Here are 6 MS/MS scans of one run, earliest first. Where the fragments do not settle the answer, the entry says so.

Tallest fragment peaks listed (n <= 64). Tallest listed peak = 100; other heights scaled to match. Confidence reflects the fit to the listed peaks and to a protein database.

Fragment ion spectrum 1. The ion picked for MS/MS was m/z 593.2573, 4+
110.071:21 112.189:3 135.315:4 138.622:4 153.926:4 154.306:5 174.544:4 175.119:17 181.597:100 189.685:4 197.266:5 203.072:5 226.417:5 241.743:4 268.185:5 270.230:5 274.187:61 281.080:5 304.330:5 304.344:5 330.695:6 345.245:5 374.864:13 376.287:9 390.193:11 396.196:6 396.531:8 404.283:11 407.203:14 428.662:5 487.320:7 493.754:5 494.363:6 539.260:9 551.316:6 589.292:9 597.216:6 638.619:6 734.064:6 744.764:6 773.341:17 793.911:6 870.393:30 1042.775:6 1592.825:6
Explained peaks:
  175.119 y(1)+ +R
  274.187 y(2)+ +V
  589.292 y(5)+ +AED
  404.283 b(1)+ +(tmtpro)-V
  551.316 b(2)+ +M(ox)
  539.260 b(6)++
  773.341 y(7)-H3PO4+
  870.393 y(8)-H3PO4+
  487.320 b(2)-CH4SO+
  376.287 a(1)+
  110.071 Imm-H
Interpretation: (tmtpro)-VM(ox)HTQC(cam)HSTPDS(ph)AEDVR, 0.95

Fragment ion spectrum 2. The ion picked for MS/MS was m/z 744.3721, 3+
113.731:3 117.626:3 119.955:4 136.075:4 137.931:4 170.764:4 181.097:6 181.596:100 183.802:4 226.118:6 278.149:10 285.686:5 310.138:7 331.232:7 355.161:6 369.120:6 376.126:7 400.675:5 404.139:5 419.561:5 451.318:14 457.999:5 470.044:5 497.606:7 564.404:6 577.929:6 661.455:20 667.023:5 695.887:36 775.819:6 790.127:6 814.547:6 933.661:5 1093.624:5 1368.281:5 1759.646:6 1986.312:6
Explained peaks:
  451.318 y(1)+ +K(tmtpro)
  564.404 y(2)+ +L
  661.455 y(3)+ +P
  331.232 y(3)++
Interpretation: (tmtpro)-SFPAM(ox)SLS(ph)PAT(ph)PLK(tmtpro), 0.30; or (tmtpro)-SFPAM(ox)S(ph)LS(ph)PATPLK(tmtpro), 0.10; or (tmtpro)-S(ph)FPAM(ox)SLS(ph)PATPLK(tmtpro), 0.10; or (tmtpro)-SFPAM(ox)S(ph)LSPAT(ph)PLK(tmtpro), 0.05; or anything else, 0.45
The site of the modification is ambiguous.

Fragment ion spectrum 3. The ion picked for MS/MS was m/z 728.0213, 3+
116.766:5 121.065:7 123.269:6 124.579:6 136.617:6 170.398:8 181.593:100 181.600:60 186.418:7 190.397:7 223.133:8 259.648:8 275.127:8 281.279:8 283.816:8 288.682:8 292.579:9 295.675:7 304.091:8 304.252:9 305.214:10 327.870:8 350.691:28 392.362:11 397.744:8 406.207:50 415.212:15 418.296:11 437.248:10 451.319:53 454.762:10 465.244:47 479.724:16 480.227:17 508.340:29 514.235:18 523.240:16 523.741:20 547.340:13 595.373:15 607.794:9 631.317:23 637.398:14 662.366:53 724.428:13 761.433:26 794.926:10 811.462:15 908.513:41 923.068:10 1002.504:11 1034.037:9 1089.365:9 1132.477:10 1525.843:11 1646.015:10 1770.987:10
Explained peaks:
  451.319 y(1)+ +K(tmtpro)
  637.398 y(2)+ +W
  724.428 y(3)+ +S
  811.462 y(4)+ +S
  908.513 y(5)+ +P
  454.762 y(5)++
  465.244 b(1)+ +(tmtpro)-C(cam)
  631.317 b(3)-H3PO4+
  437.248 a(1)+
  305.214 tag ion
Interpretation: (tmtpro)-C(cam)PS(ph)PTM(ox)SLPSSWK(tmtpro), 0.95

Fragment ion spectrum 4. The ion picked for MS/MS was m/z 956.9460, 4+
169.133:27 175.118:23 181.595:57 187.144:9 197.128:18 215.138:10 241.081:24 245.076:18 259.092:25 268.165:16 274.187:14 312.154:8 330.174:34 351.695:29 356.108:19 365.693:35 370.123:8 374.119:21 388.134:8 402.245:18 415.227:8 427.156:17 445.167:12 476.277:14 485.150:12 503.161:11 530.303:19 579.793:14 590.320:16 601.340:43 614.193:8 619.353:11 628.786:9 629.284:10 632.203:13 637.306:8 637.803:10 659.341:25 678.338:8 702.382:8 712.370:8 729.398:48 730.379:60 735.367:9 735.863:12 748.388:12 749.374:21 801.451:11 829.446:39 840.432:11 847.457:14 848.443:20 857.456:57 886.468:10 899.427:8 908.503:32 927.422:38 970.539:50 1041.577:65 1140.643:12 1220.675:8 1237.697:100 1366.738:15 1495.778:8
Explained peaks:
  175.118 y(1)+ +R
  274.187 y(2)+ +V
  402.245 y(3)+ +Q
  530.303 y(4)+ +Q
  601.340 y(5)+ +A
  729.398 y(6)+ +Q
  857.456 y(7)+ +Q
  970.539 y(8)+ +L
  1041.577 y(9)+ +A
  1140.643 y(10)+ +V
  1237.697 y(11)+ +P
  619.353 y(11)++
  1366.738 y(12)+ +E
  1495.778 y(13)+ +E
  748.388 y(13)++
  476.277 b(2)+ +(tmtpro)-GN
  590.320 b(3)+ +N
  927.422 b(6)+ +S(ph)AV
  712.370 y(6)-NH3+
  840.432 y(7)-NH3+
  1220.675 y(11)-NH3+
  659.341 b(4)-H3PO4+
  730.379 b(5)-H3PO4+
  829.446 b(6)-H3PO4+
  886.468 b(7)-H3PO4+
  899.427 a(6)+
  169.133 internal PV-CO
  187.144 internal LT-CO
  197.128 internal PV
  215.138 internal LT
  241.081 internal EE-H2O
  245.076 internal ED
  259.092 internal EE
  268.165 internal PVA
  356.108 internal EED-H2O
  370.123 internal EEE-H2O
  374.119 internal EED
  388.134 internal EEE
  503.161 internal EEDE
Interpretation: (tmtpro)-GNNS(ph)AVGSNADLTIEEDEEEEPVALQQAQQVR, 0.99

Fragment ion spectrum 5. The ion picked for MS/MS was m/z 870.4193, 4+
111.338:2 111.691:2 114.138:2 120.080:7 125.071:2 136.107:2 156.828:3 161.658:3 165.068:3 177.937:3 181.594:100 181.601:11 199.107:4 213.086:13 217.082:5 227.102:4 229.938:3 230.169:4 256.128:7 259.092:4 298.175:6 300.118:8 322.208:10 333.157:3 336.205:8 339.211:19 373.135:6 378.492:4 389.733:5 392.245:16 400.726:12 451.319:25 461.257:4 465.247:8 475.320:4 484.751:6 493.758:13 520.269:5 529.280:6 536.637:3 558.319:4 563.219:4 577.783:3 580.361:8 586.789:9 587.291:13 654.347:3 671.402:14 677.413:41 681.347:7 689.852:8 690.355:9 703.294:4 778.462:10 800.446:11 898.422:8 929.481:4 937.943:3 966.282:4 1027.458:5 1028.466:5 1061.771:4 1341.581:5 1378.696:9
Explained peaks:
  451.319 y(1)+ +K(tmtpro)
  580.361 y(2)+ +E
  677.413 y(3)+ +P
  339.211 y(3)++
  778.462 y(4)+ +T
  389.733 y(4)++
  1378.696 y(10)+
  689.852 y(10)++
  392.245 b(1)+ +(tmtpro)-S
  898.422 b(5)+
  1027.458 b(6)+ +E
  1341.581 b(10)+
  558.319 b(3)-H3PO4+
  671.402 b(4)-H3PO4+
  800.446 b(5)-H3PO4+
  929.481 b(6)-H3PO4+
  256.128 internal PGT
  300.118 internal SPD
  373.135 internal EGAD
  120.080 Imm-F
  690.355 y(10)++ iso1
  1028.466 b(6)+ iso1
Interpretation: (tmtpro)-SPS(ph)LEEGADAFISSPDIPGTSEETPEK(tmtpro), 0.85; or anything else, 0.15

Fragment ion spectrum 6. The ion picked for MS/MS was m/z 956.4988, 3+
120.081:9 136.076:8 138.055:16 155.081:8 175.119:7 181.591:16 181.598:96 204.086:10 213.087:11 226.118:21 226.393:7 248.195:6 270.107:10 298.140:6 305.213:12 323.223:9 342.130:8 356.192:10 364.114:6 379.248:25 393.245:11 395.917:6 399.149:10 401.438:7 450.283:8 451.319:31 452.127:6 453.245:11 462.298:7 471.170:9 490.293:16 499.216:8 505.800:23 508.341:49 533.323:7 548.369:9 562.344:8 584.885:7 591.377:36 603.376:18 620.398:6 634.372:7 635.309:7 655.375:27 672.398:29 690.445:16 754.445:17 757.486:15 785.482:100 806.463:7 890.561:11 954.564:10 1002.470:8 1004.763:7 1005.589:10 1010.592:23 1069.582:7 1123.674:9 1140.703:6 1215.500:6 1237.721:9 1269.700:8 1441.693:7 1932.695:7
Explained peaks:
  451.319 y(1)+ +K(tmtpro)
  508.341 y(2)+ +G
  655.375 y(3)+ +M(ox)
  754.445 y(4)+ +V
  954.564 y(6)+ +SL
  1069.582 y(7)+ +D
  490.293 b(2)+ +(tmtpro)-NA
  603.376 b(3)+ +I
  591.377 y(3)-CH4SO+
  690.445 y(4)-CH4SO+
  890.561 y(6)-CH4SO+
  1005.589 y(7)-CH4SO+
  1269.700 y(9)-CH4SO+
  672.398 b(4)-H3PO4+
  785.482 b(5)-H3PO4+
  1010.592 b(7)-H3PO4+
  1123.674 b(8)-H3PO4+
  1237.721 b(9)-H3PO4+
  462.298 a(2)+
  356.192 internal QLN
  453.245 internal PQLN
  136.076 Imm-Y
  305.213 tag ion
Interpretation: (tmtpro)-NAIS(ph)LPQLNQATYDSLVM(ox)GK(tmtpro), 0.99

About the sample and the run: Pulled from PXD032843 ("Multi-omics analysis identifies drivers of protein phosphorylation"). Source species: Mus musculus. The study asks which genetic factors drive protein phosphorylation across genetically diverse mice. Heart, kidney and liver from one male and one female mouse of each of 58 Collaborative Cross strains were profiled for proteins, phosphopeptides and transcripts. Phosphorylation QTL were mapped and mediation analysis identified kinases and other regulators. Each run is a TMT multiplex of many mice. Digestion of the proteins employed trypsin. Method used for fragmentation: HCD.